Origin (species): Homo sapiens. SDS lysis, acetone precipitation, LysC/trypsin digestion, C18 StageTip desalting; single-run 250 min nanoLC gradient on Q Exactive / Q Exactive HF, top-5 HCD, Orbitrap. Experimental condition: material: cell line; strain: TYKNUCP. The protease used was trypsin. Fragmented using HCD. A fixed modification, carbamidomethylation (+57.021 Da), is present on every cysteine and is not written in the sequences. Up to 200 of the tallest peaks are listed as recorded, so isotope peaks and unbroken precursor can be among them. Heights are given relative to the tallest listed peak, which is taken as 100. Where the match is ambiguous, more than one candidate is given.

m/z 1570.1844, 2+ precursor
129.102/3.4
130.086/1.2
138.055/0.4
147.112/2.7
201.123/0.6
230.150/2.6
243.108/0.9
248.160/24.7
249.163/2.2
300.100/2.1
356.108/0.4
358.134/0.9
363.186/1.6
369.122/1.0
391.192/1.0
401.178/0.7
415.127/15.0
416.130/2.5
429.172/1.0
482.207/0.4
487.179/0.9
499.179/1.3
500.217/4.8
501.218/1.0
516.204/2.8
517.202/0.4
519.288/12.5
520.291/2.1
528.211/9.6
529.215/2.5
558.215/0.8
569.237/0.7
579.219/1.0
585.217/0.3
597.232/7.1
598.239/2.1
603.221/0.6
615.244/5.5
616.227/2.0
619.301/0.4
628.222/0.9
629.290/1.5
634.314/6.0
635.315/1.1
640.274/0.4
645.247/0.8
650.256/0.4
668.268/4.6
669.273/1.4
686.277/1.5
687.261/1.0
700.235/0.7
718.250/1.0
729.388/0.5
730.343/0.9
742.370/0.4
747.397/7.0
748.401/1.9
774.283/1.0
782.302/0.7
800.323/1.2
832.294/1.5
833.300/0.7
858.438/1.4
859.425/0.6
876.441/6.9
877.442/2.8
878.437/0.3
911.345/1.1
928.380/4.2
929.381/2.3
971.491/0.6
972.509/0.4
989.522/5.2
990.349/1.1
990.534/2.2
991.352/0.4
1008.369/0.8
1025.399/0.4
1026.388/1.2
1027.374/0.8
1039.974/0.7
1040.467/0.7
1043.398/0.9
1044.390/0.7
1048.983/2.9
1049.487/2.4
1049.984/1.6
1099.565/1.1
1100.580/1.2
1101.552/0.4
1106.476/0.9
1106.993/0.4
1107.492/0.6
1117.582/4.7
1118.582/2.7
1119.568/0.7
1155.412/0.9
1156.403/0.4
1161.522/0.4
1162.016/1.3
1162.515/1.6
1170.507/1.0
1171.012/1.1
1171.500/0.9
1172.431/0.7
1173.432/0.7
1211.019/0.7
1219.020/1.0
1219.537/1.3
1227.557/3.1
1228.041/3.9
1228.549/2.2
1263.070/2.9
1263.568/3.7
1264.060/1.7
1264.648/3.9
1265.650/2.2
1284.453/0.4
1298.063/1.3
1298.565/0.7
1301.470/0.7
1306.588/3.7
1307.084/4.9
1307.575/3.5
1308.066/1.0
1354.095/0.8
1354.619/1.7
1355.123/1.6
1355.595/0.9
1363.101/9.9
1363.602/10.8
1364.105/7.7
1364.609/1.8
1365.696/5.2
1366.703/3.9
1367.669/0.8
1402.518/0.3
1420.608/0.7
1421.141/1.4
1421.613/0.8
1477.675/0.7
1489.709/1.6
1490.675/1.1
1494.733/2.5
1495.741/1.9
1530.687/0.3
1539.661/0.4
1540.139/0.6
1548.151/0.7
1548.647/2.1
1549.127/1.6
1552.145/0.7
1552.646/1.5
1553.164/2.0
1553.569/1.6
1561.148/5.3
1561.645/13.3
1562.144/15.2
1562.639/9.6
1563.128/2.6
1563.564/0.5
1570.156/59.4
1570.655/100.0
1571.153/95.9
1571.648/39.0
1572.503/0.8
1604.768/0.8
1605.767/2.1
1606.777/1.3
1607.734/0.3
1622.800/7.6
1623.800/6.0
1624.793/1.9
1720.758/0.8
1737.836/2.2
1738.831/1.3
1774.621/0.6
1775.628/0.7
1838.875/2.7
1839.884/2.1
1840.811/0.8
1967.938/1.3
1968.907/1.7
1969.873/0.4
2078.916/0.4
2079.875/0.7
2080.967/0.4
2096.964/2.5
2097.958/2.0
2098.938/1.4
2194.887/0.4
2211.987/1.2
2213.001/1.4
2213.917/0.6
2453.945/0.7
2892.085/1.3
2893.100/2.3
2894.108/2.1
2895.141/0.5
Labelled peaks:
m/z 248.160: y2
m/z 415.127: b4
m/z 519.288: y4
m/z 528.211: b5
m/z 1622.800: y13
m/z 597.232: b6-H2O
m/z 747.397: y6
m/z 876.441: y7
m/z 1623.800: y13 isotope
m/z 634.314: y5
m/z 615.244: b6
m/z 989.522: y8
m/z 1365.696: y11
m/z 1307.084: y22++ isotope
m/z 500.217: a5
m/z 1117.582: y9
m/z 668.268: b7-H2O
m/z 928.380: b9
m/z 1366.703: y11 isotope
m/z 1264.648: y10
m/z 1306.588: y22++
m/z 1263.568: y21++ isotope
m/z 1307.575: y22++ 2nd isotope
m/z 129.102: y1-H2O
m/z 1227.557: y20++
m/z 1048.983: y17++
m/z 1263.070: y21++
m/z 877.442: y7 isotope
m/z 147.112: y1
m/z 1838.875: y15
m/z 1118.582: y9 isotope
m/z 230.150: y2-H2O
m/z 1494.733: y12
m/z 2096.964: y17
m/z 529.215: b5 isotope
m/z 416.130: b4 isotope
m/z 1049.487: y17++ isotope
m/z 929.381: b9 isotope
m/z 1265.650: y10 isotope
m/z 990.534: y8 isotope
m/z 249.163: y2 isotope
m/z 1737.836: y14
m/z 598.239: b6-H2O isotope
m/z 1839.884: y15 isotope
m/z 520.291: y4 isotope
m/z 300.100: b3
m/z 1605.767: y13-NH3
m/z 2097.958: y17 isotope
m/z 748.401: y6 isotope
m/z 1495.741: y12 isotope
m/z 1624.793: y13 2nd isotope
m/z 1264.060: y21++ 2nd isotope
m/z 1354.619: y23-NH3++
m/z 1355.123: y23-NH3++ isotope
m/z 1162.515: y19-NH3++ isotope
m/z 1049.984: y17++ 2nd isotope
m/z 363.186: y3
m/z 686.277: b7
m/z 669.273: b7-H2O isotope
m/z 2213.001: y18 isotope
m/z 858.438: y7-H2O
m/z 1162.016: y19-NH3++
m/z 1738.831: y14 isotope
m/z 1606.777: y13-NH3 isotope
m/z 1298.063: y22-NH3++
m/z 1026.388: b10-NH3
m/z 2211.987: y18
m/z 800.323: b8
m/z 130.086: y1-NH3
m/z 635.315: y5 isotope
m/z 911.345: b9-NH3
m/z 1099.565: y9-H2O
m/z 1219.020: y20-NH3++
m/z 1308.066: y22++ 3rd isotope
m/z 429.172: internal-ANQD
m/z 501.218: a5 isotope
m/z 243.108: internal-NQ
m/z 487.179: internal-NQDE
m/z 1155.412: b11-NH3
m/z 1043.398: b10
m/z 358.134: internal-NQD
m/z 1298.565: y22-NH3++ isotope
m/z 401.178: internal-SANQ
m/z 1039.974: y17-H2O++
m/z 1040.467: y17-H2O++ isotope
m/z 201.123: internal-LS
m/z 729.388: y6-H2O
m/z 1161.522: y19-H2O++
m/z 1284.453: b12-NH3
m/z 1025.399: b10-H2O
Leading candidate: [Gln->pyro-Glu]-QGMDLSANQDEETDQETFQLEIDRDTK (99%)
Mods: cyclisation to pyroglutamate on the N-terminus | Elemental formula: C128H199N35O55S | Monoisotopic mass: 3138.3571 Da | Precursor mass error: -0.9 ppm | Bonds covered: 23 of 26 | Organism: Homo sapiens